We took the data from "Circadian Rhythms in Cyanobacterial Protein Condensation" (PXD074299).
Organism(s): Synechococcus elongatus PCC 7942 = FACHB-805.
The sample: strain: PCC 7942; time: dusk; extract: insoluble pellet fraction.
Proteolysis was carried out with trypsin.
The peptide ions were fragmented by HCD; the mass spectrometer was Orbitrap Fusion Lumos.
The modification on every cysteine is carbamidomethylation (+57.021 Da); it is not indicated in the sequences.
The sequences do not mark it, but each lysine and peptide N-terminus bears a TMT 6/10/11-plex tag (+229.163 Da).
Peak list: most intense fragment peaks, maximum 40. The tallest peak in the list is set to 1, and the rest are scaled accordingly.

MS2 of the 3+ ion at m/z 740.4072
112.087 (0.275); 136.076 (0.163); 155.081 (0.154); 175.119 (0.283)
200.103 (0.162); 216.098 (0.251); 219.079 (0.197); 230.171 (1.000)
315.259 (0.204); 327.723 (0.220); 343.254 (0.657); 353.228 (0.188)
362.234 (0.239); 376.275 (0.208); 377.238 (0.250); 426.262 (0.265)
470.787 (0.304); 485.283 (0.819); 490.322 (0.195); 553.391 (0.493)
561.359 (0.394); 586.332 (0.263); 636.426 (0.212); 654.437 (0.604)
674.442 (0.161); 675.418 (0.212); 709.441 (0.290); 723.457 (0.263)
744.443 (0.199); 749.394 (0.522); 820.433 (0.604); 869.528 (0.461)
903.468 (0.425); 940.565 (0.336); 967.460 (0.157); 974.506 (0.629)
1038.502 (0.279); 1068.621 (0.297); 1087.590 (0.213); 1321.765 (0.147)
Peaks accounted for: 112.087 [imm(R-NH3)], 136.076 [imm(Y)], 155.081 [internal PG], 175.119 [y_1], 200.103 [internal QA], 216.098 [internal SQ], 219.079 [internal AM[+15.9949]], 230.171 [tag ion], 315.259 [a_1], 343.254 [b_1], 485.283 [y_5], 553.391 [b_3], 586.332 [y_6], 636.426 [b_4-H2O], 654.437 [b_4], 723.457 [b_5-H2O], 749.394 [y_7], 820.433 [y_8], 869.528 [b_6], 903.468 [y_9-CH4SO], 940.565 [b_7], 967.460 [y_9], 974.506 [y_10-CH4SO], 1038.502 [y_10], 1068.621 [b_8], 1087.590 [y_11-CH4SO]
Interpretation: LPLTSQAQLAM[+15.9949]AYTPGVGR
Conf.: 0.99
Modified residues: oxidation on M11 | Elemental formula: C95[13C]4H164N25[15N]O29S | Calculated monoisotopic mass: 2218.1983 Da | Backbone bonds with an ion: 13 of 18 | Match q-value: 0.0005 | Species: Synechococcus elongatus | Precursor neutral mass: 2218.200 Da | Order not fixed by the main ion series: P2-L3, S5-Q6, P15-G18